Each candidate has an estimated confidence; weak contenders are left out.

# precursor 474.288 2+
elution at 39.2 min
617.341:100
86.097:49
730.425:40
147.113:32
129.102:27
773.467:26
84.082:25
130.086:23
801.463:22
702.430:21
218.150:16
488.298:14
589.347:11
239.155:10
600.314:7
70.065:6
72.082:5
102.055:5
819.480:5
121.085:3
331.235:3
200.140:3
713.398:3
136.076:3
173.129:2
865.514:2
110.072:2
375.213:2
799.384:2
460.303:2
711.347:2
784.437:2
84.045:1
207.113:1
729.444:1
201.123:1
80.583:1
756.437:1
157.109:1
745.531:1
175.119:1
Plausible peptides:
1) RFALELAK 99%
Modified residues: none | Elemental formula: C44H74N12O11 | Monoisotopic mass: 946.5600 Da | Bond coverage: 5 of 7 | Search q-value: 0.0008 | From protein: Glutamate dehydrogenase (G4LYZ1) | Taxon: Schistosoma mansoni | Order taken from the database: R1-A3
Assignments:
617.341:100 (b(5))
86.097:49 (imm(L/I))
730.425:40 (b(6))
147.113:32 (y(1))
129.102:27 (y(1)-H2O)
773.467:26 (a(7))
84.082:25 (imm(K-NH3))
130.086:23 (y(1)-NH3)
801.463:22 (b(7))
702.430:21 (a(6))
218.150:16 (y(2))
488.298:14 (b(4))
589.347:11 (a(5))
239.155:10 (?)
600.314:7 (b(5)-NH3)
70.065:6 (?)
72.082:5 (?)
102.055:5 (imm(E))
819.480:5 (?)
121.085:3 (?)
331.235:3 (y(3))
200.140:3 (y(2)-H2O)
713.398:3 (b(6)-NH3)
136.076:3 (?)
173.129:2 (?)
865.514:2 (?)
110.072:2 (?)
375.213:2 (b(3))
799.384:2 (?)
460.303:2 (a(4))
711.347:2 (?)
784.437:2 (b(7)-NH3)
84.045:1 (imm(E-H2O))
207.113:1 (?)
729.444:1 (?)
201.123:1 (y(2)-NH3)
80.583:1 (?)
756.437:1 (?)
157.109:1 (?)
745.531:1 (?)
175.119:1 (?)

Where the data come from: In terms of species, the sample is from Schistosoma mansoni. Conditions of this sample: material: esophageal fragment; time: adult, 45 days after mouse infection. Protein digestion was performed with trypsin.